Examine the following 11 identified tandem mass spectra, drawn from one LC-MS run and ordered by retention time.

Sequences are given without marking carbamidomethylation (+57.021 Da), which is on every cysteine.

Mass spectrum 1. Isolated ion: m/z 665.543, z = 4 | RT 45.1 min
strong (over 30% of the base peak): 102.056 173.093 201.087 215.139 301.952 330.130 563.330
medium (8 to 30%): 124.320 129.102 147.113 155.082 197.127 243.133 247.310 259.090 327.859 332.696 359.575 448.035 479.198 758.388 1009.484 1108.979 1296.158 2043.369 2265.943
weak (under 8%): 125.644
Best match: AEEIADDM(ox)NKM(ox)ELEDNDTPYRK (fairly confident)
Intensity explained: 66%
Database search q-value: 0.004
Stretches of unproven order: A1-E2, A5-D17, P19-R21
Labelled peaks:
b2	201.087
a2	173.093
y4	563.330
internal EI-CO	215.139
b3	330.130
Imm-E	102.056
y1	147.113
internal EI	243.133
y18 2+	1108.979
y1-H2O	129.102
y5 2+	332.696

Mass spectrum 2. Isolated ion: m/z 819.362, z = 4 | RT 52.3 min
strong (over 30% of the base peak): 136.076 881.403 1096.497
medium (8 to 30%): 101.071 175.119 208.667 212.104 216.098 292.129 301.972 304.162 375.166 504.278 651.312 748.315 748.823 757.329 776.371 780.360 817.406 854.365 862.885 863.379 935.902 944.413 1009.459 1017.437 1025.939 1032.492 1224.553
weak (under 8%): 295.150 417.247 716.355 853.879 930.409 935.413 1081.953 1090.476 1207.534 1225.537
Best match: QAQQQQHYGSHGYPNYYQSQTEM(ox)SLER (confident)
Intensity explained: 86%
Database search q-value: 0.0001
Stretches of unproven order: Q1-Y13, P14-N15
Labelled peaks:
Imm-Y	136.076
y7	881.403
y9	1096.497
b15-NH3 2+	854.365
b16-NH3 2+	935.902
b16 2+	944.413
y5	651.312
y6	780.360
y1	175.119
b15 2+ iso1	863.379
y8	1009.459
a1	101.071
b13-NH3 2+	748.823
b17 2+	1025.939
y4	504.278
b17-NH3 2+	1017.437
y10	1224.553
internal QS	216.098
internal YQ	292.129
internal YPN	375.166
y9-CH4SO	1032.492
y7-CH4SO	817.406
b15 2+	862.885
y2	304.162
b13 2+	757.329
internal PN	212.104
y6-CH4SO	716.355
b16-H2O 2+	935.413
b15-H2O 2+	853.879
y3	417.247
y10-NH3	1207.534

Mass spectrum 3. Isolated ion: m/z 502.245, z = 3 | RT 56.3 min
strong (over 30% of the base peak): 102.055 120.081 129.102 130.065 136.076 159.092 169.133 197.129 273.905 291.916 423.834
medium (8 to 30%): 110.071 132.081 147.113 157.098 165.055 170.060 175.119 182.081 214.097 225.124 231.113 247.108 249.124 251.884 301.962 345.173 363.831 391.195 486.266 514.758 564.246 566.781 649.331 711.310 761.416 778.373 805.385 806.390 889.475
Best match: WWNEQSEEIKR (fairly confident)
Intensity explained: 15%
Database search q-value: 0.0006
Stretches of unproven order: N3-E4, S6-K10
Labelled peaks:
Imm-W	159.092
Imm-E	102.055
y1	175.119
y6	761.416
y9 2+	566.781
a2	345.173
y7	889.475

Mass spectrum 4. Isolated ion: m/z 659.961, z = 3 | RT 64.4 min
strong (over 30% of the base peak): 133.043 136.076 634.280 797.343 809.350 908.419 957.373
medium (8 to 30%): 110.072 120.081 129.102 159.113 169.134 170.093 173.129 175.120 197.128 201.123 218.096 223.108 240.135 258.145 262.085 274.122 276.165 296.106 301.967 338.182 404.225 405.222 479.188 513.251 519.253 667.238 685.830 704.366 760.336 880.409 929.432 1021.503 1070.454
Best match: KLCEYDVICYDDQTR (confident)
Intensity explained: 67%
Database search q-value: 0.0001
Stretches of unproven order: K1-D6
Labelled peaks:
y7	957.373
b7	908.419
y6	797.343
Imm-Y	136.076
y5	634.280
b6	809.350
Imm-C(cam)	133.043
y4	519.253
b8	1021.503
y1	175.120
y3	404.225
y7 2+	479.188
y8	1070.454
b4-H2O	513.251
y2	276.165
internal LC	274.122

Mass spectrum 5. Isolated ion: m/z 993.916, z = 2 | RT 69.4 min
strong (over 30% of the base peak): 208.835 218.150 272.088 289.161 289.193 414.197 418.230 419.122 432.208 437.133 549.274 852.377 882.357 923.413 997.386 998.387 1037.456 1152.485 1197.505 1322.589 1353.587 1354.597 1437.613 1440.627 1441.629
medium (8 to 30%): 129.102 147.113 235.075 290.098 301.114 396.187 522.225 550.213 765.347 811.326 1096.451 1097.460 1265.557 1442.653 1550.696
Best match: DSSM(ox)LDGLDNASSEMEAAK (confident)
Intensity explained: 60%
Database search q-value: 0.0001
Stretches of unproven order: D1-S3, S13-E14, E16-A17
Labelled peaks:
y11	1152.485
b4-H2O	419.122
b4	437.133
y13	1322.589
y14	1437.613
y8	852.377
internal LDNA	414.197
y10	1037.456
b3-H2O	272.088
y2	218.150
y9	923.413
y4	418.230
y5	549.274
y7	765.347
y15	1550.696
internal SM(ox)	235.075
b5	550.213
y1	147.113
a5	522.225
internal DNA	301.114
y12	1265.557
y1-H2O	129.102
b3	290.098
Likely co-fragmented peptide: ISSGSISGVTVDAYEDDNR, 2+, precursor 992.96. Ions: y2 289.161, b5 432.208, y6 811.326, y7 882.357, y8 997.386, y9 1096.451, y10 1197.505, y12 1353.587, y13 1440.627

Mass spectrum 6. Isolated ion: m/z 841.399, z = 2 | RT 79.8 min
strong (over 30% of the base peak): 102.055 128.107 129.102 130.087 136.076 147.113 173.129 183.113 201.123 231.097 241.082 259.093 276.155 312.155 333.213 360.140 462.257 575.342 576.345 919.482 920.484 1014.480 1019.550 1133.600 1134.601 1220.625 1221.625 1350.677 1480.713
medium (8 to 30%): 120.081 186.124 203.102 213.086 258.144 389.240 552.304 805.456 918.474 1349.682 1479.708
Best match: (pyro)-QIEEGKADFEYLEK (fairly confident)
Intensity explained: 24%
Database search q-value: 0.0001
Stretches of unproven order: Q1-K6, A7-E10
Labelled peaks:
y1	147.113
y1-H2O	129.102
y8	1014.480
Imm-E	102.055
y2	276.155
Imm-Y	136.076
y1-NH3	130.087
Imm-F	120.081
y4	552.304
y2-H2O	258.144
y3	389.240

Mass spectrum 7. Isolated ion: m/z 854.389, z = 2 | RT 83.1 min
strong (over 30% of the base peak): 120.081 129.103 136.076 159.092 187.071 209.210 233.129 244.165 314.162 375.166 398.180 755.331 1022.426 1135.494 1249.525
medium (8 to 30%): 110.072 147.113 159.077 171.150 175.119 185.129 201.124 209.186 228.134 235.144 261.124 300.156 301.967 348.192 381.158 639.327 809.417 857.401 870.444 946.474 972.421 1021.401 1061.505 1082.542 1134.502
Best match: VVPYNYDMSPYGFR (fairly confident)
Intensity explained: 32%
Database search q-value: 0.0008
Stretches of unproven order: P3-Y4, M8-S9, P10-F13
Labelled peaks:
Imm-Y	136.076
y9	1135.494
internal PYN	375.166
y10	1249.525
y12 2+	755.331
Imm-F	120.081
y1	175.119
a2	171.150
y8	972.421
y5	639.327
y7	857.401

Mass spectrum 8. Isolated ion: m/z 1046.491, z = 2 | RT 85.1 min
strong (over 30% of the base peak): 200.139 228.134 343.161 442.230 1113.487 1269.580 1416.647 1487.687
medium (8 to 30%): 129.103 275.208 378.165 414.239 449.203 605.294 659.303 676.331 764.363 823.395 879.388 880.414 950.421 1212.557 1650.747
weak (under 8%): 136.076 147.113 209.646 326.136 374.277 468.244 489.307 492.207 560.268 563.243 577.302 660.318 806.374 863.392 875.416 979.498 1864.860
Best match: NIDVYAFGVYADCDDVKK (confident)
Intensity explained: 93%
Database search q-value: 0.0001
Stretches of unproven order: N1-I2, C13-D14
Labelled peaks:
b3	343.161
b2	228.134
y11	1269.580
b4	442.230
a2	200.139
y9	1113.487
y12	1416.647
y13	1487.687
y14	1650.747
b6	676.331
y8	950.421
y6	764.363
b5	605.294
b6-NH3	659.303
y10	1212.557
y7	879.388
y2	275.208
b8	880.414
internal DVYA	449.203
internal DVY	378.165
y1-H2O	129.103
b7	823.395
y4	489.307
b3-NH3	326.136
a5	577.302
Imm-Y	136.076
b9	979.498
y3	374.277
b7-NH3	806.374
y1	147.113
y15 2+	875.416
b8-NH3	863.392

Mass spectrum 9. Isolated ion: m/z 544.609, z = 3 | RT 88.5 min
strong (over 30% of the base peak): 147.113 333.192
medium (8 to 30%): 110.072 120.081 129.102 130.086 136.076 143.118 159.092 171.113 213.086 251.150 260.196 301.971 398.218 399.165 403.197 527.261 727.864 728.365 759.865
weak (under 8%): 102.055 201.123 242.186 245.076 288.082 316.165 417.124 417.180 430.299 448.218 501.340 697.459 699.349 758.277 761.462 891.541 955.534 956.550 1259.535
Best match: LGDDEFGHM(ox)LAGILK (confident)
Intensity explained: 48%
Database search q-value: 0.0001
Stretches of unproven order: D3-F6, G7-H8, M9-L10
Labelled peaks:
y1	147.113
y14 2+	759.865
y2	260.196
y1-H2O	129.102
Imm-F	120.081
b2	171.113
y14-CH4SO 2+ iso1	728.365
a2	143.118
y1-NH3	130.086
y14-CH4SO 2+	727.864
Imm-H	110.072
y4	430.299
y5	501.340
y7-CH4SO	697.459
y2-H2O	242.186
internal GDDE	417.124
b12	1259.535
internal GDD	288.082
Imm-E	102.055
y7	761.462
y9-CH4SO	891.541
y9	955.534

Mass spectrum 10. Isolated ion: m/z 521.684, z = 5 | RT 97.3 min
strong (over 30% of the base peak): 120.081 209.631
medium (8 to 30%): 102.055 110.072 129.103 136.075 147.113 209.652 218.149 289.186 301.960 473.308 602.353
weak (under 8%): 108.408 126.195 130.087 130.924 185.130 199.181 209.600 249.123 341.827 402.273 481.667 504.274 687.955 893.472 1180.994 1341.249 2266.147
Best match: LLQHATTIYLHHAIGDFAEALAAK (fairly confident)
Intensity explained: 61%
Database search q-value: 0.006
Stretches of unproven order: L1-A18
Labelled peaks:
Imm-F	120.081
y5	473.308
y6	602.353
Imm-H	110.072
y1	147.113
Imm-E	102.055
y2	218.149
y1-H2O	129.103
y3	289.186
Imm-Y	136.075
y4	402.273
internal AI	185.130
a2	199.181
y1-NH3	130.087

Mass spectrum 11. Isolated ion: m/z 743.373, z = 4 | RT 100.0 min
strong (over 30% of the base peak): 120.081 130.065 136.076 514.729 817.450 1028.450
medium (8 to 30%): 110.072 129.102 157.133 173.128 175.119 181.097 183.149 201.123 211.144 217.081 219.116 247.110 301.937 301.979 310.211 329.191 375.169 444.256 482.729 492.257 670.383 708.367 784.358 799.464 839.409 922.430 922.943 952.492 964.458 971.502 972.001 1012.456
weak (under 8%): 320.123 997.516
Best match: KIEIDAFPTLMLYNHGVPM(ox)EYYGPR (fairly confident)
Intensity explained: 52%
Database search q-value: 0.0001
Stretches of unproven order: K1-A6, P8-V17, P18-M19, E20-Y21, G23-P24
Labelled peaks:
Imm-F	120.081
y8 2+	514.729
b7	817.450
Imm-Y	136.076
y8	1028.450
b6	670.383
b17 2+	972.001
y4	492.257
y8-CH4SO	964.458
y8-CH4SO 2+	482.729
y6	784.358
Imm-H	110.072
y1	175.119
y3	329.191
b9-H2O	997.516

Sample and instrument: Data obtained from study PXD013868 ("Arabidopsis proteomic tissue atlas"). The material is from Arabidopsis thaliana. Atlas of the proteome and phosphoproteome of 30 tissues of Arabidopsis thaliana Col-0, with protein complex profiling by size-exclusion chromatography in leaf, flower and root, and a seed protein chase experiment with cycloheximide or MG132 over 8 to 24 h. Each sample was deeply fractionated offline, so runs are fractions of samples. Sample conditions: strain: Columbia-0; genotype: wild type. The peptides come from proteins digested with trypsin. Which instrument and fragmentation? Q Exactive HF and HCD.